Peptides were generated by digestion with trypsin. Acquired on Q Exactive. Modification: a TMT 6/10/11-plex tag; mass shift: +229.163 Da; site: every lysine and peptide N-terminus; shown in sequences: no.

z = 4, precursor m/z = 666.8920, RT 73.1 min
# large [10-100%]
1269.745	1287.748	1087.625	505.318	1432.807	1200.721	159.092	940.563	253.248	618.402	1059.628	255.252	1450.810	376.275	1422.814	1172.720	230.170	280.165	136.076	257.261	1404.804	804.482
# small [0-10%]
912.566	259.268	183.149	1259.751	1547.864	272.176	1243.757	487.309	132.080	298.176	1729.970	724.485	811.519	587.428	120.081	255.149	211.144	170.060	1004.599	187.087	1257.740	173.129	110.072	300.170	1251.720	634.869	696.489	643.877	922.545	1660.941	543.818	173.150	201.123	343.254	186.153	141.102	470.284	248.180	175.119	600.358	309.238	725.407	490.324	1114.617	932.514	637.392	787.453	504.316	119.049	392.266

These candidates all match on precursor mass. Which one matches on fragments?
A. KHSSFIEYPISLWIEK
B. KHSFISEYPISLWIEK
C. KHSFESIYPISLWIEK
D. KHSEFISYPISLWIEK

Choice D, KHSEFISYPISLWIEK.

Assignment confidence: near certain, 99%
Peak identities:
| m/z | ion |
|---|---|
| 110.072 | imm(H) |
| 120.081 | imm(F) |
| 136.076 | imm(Y) |
| 159.092 | imm(W) |
| 173.129 | IS-CO internal |
| 183.149 | PI-CO internal |
| 201.123 | IS internal |
| 211.144 | PI internal |
| 230.170 | cleaved tag |
| 272.176 | LW-CO internal |
| 280.165 | PIS-H2O internal |
| 298.176 | PIS internal |
| 300.170 | LW internal |
| 376.275 | y1 |
| 487.309 | y2-H2O |
| 505.318 | y2 |
| 587.428 | b1 |
| 618.402 | y3 |
| 696.489 | a2 |
| 724.485 | b2 |
| 787.453 | y4-NH3 |
| 804.482 | y4 |
| 811.519 | b3 |
| 912.566 | a4 |
| 922.545 | b4-H2O |
| 940.563 | b4 |
| 1004.599 | y6 |
| 1059.628 | a5 |
| 1087.625 | b5 |
| 1172.720 | a6 |
| 1200.721 | b6 |
| 1259.751 | a7 |
| 1269.745 | b7-H2O |
| 1287.748 | b7 |
| 1422.814 | a8 |
| 1432.807 | b8-H2O |
| 1450.810 | b8 |
| 1547.864 | b9 |
| 1660.941 | b10 |
| 1729.970 | b11-H2O |